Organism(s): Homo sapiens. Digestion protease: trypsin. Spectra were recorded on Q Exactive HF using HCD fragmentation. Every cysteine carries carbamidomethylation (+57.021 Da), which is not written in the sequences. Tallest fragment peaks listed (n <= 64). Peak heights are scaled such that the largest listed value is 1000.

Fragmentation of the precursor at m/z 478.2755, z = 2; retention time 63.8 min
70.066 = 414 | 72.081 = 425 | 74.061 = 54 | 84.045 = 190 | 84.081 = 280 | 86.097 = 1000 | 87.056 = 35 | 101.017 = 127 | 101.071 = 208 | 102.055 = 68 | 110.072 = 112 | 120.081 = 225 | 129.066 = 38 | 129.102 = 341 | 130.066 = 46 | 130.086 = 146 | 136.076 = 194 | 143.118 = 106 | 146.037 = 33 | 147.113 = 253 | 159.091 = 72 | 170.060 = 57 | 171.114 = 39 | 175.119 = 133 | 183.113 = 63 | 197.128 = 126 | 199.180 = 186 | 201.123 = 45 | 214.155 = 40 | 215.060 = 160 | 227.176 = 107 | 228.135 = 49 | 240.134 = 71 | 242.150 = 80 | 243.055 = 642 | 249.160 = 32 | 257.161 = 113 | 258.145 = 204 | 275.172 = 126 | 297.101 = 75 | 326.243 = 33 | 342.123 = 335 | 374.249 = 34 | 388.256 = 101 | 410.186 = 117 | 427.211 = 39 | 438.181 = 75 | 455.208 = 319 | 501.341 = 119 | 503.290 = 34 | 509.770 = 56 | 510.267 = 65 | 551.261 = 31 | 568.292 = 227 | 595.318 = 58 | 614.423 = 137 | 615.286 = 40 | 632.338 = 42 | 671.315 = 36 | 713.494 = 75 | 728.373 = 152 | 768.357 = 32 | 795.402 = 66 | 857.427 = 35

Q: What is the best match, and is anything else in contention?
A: IPEDILQK
Posterior probability: 0.95
Next best: -

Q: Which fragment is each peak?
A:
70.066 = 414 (immonium P) | 72.081 = 425 (none) | 74.061 = 54 (none) | 84.045 = 190 (immonium E-H2O) | 84.081 = 280 (immonium K-NH3) | 86.097 = 1000 (immonium L/I) | 87.056 = 35 (none) | 101.017 = 127 (none) | 101.071 = 208 (immonium Q) | 102.055 = 68 (immonium E) | 110.072 = 112 (none) | 120.081 = 225 (none) | 129.066 = 38 (none) | 129.102 = 341 (y1-H2O) | 130.066 = 46 (none) | 130.086 = 146 (y1-NH3) | 136.076 = 194 (none) | 143.118 = 106 (none) | 146.037 = 33 (none) | 147.113 = 253 (y1) | 159.091 = 72 (none) | 170.060 = 57 (none) | 171.114 = 39 (none) | 175.119 = 133 (none) | 183.113 = 63 (none) | 197.128 = 126 (none) | 199.180 = 186 (none) | 201.123 = 45 (none) | 214.155 = 40 (none) | 215.060 = 160 (none) | 227.176 = 107 (none) | 228.135 = 49 (none) | 240.134 = 71 (none) | 242.150 = 80 (none) | 243.055 = 642 (none) | 249.160 = 32 (none) | 257.161 = 113 (y2-H2O) | 258.145 = 204 (y2-NH3) | 275.172 = 126 (y2) | 297.101 = 75 (none) | 326.243 = 33 (none) | 342.123 = 335 (none) | 374.249 = 34 (none) | 388.256 = 101 (y3) | 410.186 = 117 (none) | 427.211 = 39 (none) | 438.181 = 75 (none) | 455.208 = 319 (b4) | 501.341 = 119 (y4) | 503.290 = 34 (none) | 509.770 = 56 (none) | 510.267 = 65 (none) | 551.261 = 31 (none) | 568.292 = 227 (b5) | 595.318 = 58 (none) | 614.423 = 137 (none) | 615.286 = 40 (none) | 632.338 = 42 (none) | 671.315 = 36 (none) | 713.494 = 75 (none) | 728.373 = 152 (y6-NH3) | 768.357 = 32 (none) | 795.402 = 66 (none) | 857.427 = 35 (none)